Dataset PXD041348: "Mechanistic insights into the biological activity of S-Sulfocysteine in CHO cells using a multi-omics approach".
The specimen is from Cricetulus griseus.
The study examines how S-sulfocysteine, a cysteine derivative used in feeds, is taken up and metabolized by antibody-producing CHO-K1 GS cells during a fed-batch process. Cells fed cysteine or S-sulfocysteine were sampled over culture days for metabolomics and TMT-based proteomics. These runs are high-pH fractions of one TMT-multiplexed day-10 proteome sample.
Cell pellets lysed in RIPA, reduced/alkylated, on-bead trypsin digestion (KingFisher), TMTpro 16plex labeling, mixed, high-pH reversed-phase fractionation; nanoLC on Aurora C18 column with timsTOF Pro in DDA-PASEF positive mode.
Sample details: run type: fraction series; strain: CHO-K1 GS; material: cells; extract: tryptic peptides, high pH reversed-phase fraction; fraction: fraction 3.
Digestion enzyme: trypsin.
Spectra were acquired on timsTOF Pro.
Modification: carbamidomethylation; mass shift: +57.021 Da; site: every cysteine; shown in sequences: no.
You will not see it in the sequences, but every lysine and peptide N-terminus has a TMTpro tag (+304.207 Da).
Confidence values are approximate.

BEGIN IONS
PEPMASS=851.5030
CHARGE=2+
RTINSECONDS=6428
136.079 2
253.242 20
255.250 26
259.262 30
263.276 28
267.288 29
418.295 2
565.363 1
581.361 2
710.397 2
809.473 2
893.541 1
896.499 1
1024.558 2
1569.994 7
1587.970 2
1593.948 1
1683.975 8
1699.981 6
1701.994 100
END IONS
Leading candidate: LYEVSQLKN - 0.90
Modifications: only the fixed ones
Theoretical neutral mass: 1700.9958 Da
Precursor mass error: -2.6 ppm
Intensity explained: 42%
Bond coverage: 7 of 8
Precursor neutral mass: 1700.991 Da
Peptide ends: one end was not made by the enzyme
Order not fixed by the main ion series: K8-N9
Fragment assignments: b1 at 418.295, y2 at 565.363, b2 at 581.361, b3 at 710.397, b4 at 809.473, y5 at 893.541, b5 at 896.499, b6 at 1024.558, parent at 1701.994